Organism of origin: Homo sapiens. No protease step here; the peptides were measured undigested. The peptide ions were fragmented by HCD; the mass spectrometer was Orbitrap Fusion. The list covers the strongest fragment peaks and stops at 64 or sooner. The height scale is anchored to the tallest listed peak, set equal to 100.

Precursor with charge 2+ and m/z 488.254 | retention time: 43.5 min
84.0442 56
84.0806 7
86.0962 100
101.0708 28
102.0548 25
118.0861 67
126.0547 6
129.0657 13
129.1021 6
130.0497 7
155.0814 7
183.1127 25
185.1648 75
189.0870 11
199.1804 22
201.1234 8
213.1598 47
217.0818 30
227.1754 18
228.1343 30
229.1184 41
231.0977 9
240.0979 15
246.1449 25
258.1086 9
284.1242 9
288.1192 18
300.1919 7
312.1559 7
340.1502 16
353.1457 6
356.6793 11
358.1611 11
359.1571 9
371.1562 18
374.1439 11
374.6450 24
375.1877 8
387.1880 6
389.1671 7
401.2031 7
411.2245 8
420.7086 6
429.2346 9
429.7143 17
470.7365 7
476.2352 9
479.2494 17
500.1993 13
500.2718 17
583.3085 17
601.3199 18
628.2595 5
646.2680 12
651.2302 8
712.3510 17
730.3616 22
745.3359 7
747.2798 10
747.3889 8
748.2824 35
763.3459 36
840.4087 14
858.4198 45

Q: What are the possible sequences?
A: VISEATEQV
Confidence: 99%

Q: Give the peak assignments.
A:
118.0861 → y1
246.1449 → y2
375.1877 → y3
476.2352 → y4
763.3459 → y7
213.1598 → b2
300.1919 → b3
429.2346 → b4
500.2718 → b5
601.3199 → b6
730.3616 → b7
858.4198 → b8
228.1343 → y2-H2O
229.1184 → y2-NH3
358.1611 → y3-NH3
745.3359 → y7-H2O
411.2245 → b4-H2O
583.3085 → b6-H2O
712.3510 → b7-H2O
840.4087 → b8-H2O
185.1648 → a2
479.2494 → precursor-H2O++
183.1127 → internal IS-H2O
189.0870 → internal SE-CO
201.1234 → internal IS
217.0818 → internal SE
231.0977 → internal TE
240.0979 → internal EQ-H2O
258.1086 → internal EQ
288.1192 → internal SEA
359.1571 → internal TEQ
389.1671 → internal SEAT
401.2031 → internal ISEA
84.0442 → Imm-E-H2O
86.0962 → Imm-L/I
101.0708 → Imm-Q
102.0548 → Imm-E